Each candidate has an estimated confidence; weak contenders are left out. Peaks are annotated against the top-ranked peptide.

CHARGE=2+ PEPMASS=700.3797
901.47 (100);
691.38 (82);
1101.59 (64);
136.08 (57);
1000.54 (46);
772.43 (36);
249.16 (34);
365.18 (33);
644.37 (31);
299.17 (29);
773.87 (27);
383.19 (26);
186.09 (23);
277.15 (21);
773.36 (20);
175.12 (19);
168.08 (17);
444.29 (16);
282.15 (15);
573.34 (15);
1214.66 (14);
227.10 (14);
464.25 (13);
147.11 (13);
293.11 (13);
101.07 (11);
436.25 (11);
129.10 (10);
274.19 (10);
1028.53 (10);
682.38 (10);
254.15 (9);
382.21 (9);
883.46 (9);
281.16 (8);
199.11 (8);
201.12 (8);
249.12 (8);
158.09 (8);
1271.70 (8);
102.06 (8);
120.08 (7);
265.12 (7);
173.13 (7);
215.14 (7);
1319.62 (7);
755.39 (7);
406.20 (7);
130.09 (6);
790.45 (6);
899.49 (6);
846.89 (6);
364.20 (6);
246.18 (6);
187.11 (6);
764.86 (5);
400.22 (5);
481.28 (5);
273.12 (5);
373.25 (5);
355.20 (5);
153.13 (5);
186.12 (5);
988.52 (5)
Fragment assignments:
101.07: a1
102.06: immonium E
158.09: a2
168.08: b2-H2O
173.13: int. TV-CO
175.12: y1
186.09: b2
201.12: int. TV
215.14: int. LT
274.19: y2
281.16: b3-H2O
282.15: b3-NH3
299.17: b3
373.25: y3
382.21: b4-H2O
383.19: b4-NH3
400.22: b4
444.29: y4
481.28: b5-H2O
573.34: y5
644.37: y6
691.38: prec-H2O++
772.43: y7
883.46: y8-H2O
901.47: y8
1000.54: y9
1101.59: y10
1214.66: y11
1271.70: y12
ID: QGLTVEQAEAVVR, 99%
Mods: none
Precursor mass error: -1.3 ppm
Matched intensity: 61%
Taxon: Homo sapiens

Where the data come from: Source species: Homo sapiens. The sample: strain: HCA2-hTert; material: primary fibroblasts; genotype: ATG7 knockout; treatment: heavy SILAC labeling (13C6 Arg, 13C6 Lys); time: 6 days of labeling; medium: SILAC MEM with 15% dialyzed FBS; setting: confluent quiescent culture. The data were collected using HCD fragmentation.